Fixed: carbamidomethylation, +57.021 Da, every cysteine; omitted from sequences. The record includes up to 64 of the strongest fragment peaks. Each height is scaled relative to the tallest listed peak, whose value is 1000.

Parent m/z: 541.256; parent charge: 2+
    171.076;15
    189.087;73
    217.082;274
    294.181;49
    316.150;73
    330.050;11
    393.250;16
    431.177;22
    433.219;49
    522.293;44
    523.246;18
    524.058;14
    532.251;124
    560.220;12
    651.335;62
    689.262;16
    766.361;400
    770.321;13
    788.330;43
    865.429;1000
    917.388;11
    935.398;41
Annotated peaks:
y7 865.429
y6 766.361
b2 217.082
precursor-H2O++ 532.251
a2 189.087
b3 316.150
y5 651.335
y2 294.181
y7++ 433.219
y4 522.293
b7 788.330
b8 935.398
b4 431.177
y3 393.250
b6 689.262
b7-H2O 770.321
b5 560.220
b8-H2O 917.388
Peptide call: SEVDEEVFK (confidence 99%)
Mods: none
Molecular formula: C47H72N10O19
Share of listed intensity explained: 98%
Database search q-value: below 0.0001
Source protein: Asparagine--tRNA ligase (asnS, P67571)
Neutral mass: 1080.497 Da
Order not fixed by the main ion series: S1-E2

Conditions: The sample was prepared from Staphylococcus aureus. Sample conditions: strain: USA300 JE2; material: cells; medium: tryptic soy agar with 100 mM MgCl2; time: 24 h growth; extract: streptavidin enrichment of probe-labelled proteins. Digestion was done with trypsin. These are CID spectra acquired on LTQ Orbitrap.